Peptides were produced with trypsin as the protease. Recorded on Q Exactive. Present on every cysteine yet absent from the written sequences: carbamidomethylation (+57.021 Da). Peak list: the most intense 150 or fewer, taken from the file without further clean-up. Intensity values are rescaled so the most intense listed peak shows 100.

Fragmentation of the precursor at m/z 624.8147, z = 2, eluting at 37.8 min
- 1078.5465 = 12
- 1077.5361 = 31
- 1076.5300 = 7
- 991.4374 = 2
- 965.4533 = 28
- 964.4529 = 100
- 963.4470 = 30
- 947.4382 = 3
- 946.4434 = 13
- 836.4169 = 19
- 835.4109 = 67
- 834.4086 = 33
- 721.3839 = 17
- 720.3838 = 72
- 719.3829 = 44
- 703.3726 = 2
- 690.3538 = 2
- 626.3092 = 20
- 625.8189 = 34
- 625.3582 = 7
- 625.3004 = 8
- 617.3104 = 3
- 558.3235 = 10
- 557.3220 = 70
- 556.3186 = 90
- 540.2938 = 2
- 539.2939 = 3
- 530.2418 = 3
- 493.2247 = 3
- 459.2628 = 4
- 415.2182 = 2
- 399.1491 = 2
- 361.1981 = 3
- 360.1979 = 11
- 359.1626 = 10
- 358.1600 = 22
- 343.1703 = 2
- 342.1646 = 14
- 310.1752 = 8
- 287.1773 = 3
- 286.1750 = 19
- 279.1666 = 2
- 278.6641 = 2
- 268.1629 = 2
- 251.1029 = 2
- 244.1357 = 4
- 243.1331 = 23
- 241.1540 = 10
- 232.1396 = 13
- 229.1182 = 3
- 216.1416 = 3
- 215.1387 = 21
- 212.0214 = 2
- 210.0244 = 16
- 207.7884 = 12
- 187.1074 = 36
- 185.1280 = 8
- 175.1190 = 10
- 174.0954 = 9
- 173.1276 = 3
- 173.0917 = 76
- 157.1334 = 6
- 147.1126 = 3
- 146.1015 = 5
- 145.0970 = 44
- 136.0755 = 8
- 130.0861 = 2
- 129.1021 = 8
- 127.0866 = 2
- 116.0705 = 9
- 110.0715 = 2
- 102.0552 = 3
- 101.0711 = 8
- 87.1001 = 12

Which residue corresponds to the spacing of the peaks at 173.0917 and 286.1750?
A gap of 113.0833 fits leucine or isoleucine (L/I), residue mass 113.0841.

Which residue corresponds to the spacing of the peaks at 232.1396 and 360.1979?
Gap: 128.0583 | Match: glutamine (Q) | Residue mass: 128.0586

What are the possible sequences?
TAIEDYPVQGR (confidence 99%)

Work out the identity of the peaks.
y1 (175.1190), y2 (232.1396), y3 (360.1979), y4 (459.2628), y5 (556.3186), y5 2+ (278.6641), y6 (719.3829), y7 (834.4086), y8 (963.4470), y9 (1076.5300), b2 (173.0917), b3 (286.1750), b4 (415.2182), b5 (530.2418), y5-NH3 (539.2939), b3-H2O (268.1629), a2 (145.0970), int. AI-CO (157.1334), int. AI (185.1280), int. IE-CO (215.1387), int. IE (243.1331), int. IED (358.1600), Q immonium (101.0711), E immonium (102.0552), Y immonium (136.0755), a2 isotope (146.1015), b2 isotope (174.0954), int. IE-CO isotope (216.1416), int. IE isotope (244.1357), b3 isotope (287.1773), int. IED isotope (359.1626), y3 isotope (361.1981)

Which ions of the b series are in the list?
b2, b3, b4 and b5.

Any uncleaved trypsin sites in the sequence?
Count: 0.

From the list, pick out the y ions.
y1, y2, y3, y4, y5, y6, y7, y8 and y9.

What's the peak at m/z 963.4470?
m/z 963.4470 is labelled y8, which refers to the last 8 residues (EDYPVQGR), charge 1+.